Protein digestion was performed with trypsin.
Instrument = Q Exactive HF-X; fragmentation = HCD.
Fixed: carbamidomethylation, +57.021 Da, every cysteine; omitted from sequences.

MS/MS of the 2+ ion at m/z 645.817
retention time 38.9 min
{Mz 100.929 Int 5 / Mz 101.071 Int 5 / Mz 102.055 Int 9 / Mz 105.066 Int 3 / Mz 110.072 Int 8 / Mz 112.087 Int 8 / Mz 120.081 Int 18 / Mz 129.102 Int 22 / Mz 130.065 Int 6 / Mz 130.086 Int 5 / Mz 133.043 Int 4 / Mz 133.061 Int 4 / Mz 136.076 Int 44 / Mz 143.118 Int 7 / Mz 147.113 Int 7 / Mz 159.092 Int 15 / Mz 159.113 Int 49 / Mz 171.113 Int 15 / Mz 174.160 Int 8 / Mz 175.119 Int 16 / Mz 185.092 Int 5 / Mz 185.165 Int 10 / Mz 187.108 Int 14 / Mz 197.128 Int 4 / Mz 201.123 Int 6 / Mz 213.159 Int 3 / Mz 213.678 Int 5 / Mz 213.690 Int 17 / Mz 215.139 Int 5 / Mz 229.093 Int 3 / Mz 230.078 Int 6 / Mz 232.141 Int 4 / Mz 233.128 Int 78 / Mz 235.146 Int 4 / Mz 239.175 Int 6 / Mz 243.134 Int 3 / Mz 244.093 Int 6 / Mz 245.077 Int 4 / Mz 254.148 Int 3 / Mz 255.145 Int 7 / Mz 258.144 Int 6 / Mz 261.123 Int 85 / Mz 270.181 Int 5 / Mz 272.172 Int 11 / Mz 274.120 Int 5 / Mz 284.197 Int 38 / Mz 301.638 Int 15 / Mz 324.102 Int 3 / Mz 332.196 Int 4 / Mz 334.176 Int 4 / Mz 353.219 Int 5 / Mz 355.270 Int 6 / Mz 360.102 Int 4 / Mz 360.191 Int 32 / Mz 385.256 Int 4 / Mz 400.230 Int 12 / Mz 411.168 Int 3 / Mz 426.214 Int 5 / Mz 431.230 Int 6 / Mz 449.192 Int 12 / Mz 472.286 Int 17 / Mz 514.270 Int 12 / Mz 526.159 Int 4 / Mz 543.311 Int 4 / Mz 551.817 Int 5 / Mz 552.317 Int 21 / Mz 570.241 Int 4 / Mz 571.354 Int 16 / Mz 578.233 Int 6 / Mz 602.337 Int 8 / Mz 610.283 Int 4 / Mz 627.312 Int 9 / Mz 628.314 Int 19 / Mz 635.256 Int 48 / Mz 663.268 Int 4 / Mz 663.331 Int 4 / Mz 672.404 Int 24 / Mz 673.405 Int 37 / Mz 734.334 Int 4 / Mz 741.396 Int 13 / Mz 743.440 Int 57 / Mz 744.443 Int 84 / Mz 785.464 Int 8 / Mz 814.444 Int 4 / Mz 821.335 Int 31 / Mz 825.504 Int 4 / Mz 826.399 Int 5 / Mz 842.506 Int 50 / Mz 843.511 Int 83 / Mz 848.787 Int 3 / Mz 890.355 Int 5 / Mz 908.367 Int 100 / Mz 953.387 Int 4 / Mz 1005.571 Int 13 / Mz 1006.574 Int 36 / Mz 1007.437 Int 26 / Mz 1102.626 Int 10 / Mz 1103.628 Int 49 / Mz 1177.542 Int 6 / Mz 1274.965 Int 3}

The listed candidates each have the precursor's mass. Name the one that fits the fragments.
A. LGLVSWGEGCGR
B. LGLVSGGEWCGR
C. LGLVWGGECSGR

It's A: LGLVSWGEGCGR. The number of matched b and y ions is 12 for A, 9 for B and 7 for C.

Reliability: almost certain
Peak assignments: 102.06: imm(E) | 112.09: imm(R-NH3) | 133.04: imm(C(cam)) | 143.12: a2+ | 159.09: imm(W) | 171.11: b2+ | 175.12: y1+ | 232.14: y2+ | 244.09: internal-GEG | 270.18: internal-GLV | 284.20: b3+ | 411.17: y7++ | 449.19: y4+ | 578.23: y5+ | 635.26: y6+ | 821.34: y7+ | 890.36: y8-H2O+ | 908.37: y8+ | 1007.44: y9+ | 1177.54: y11+